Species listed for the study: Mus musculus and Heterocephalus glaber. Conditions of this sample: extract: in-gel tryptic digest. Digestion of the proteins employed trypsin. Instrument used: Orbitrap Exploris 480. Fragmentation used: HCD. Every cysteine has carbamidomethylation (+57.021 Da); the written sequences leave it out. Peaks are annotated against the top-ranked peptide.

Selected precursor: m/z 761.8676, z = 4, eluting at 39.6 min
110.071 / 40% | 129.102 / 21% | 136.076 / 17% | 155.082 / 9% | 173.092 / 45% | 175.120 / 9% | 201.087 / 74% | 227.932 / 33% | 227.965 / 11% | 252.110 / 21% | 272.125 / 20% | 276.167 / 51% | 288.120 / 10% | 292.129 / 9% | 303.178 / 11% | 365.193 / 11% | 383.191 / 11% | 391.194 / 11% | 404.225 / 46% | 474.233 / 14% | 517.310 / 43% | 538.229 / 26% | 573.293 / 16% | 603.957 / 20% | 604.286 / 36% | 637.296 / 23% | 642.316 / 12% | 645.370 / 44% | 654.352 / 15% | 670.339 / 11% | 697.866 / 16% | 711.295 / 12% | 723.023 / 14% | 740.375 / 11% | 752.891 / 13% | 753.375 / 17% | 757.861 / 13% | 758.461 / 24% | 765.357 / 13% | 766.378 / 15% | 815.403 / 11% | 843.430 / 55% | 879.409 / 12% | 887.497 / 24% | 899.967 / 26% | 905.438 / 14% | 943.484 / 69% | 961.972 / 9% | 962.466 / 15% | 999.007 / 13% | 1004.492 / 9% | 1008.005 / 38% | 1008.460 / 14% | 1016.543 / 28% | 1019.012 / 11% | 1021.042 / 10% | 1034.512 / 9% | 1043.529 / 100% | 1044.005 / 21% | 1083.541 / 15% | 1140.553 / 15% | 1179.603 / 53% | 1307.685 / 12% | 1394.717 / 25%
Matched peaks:
m/z 1043.529: y17-H2O 2+
m/z 276.167: y2
m/z 110.071: immonium H
m/z 604.286: b15 3+
m/z 538.229: y4
m/z 637.296: y5
m/z 252.110: b2
m/z 962.466: b16 2+
m/z 1083.541: b18 2+
m/z 1140.553: b19 2+
m/z 474.233: y4-CH4SO
m/z 765.357: y6
m/z 711.295: b6
m/z 879.409: y7
m/z 391.194: y3
m/z 1019.012: b17 2+
m/z 365.193: b3
m/z 815.403: y7-CH4SO
m/z 288.120: internal-GQ[+0.9840]T
m/z 175.120: y1
Call: HNLCGQ[+0.9840]TEEEKIRVDILENQVM[+15.9949]DTR 90%
Chemical formula: C124H206N38O47S2; Error: +2.4 ppm; Explained intensity: 31%; Source protein: Glutathione S-transferase (LOC101705794, A0AAX6PK27); Residues: 86-110; Taxon: Heterocephalus glaber; Observed mass: 3043.441 Da; Residues whose order the peaks leave open: H1-N2, C4-Q6, T7-D15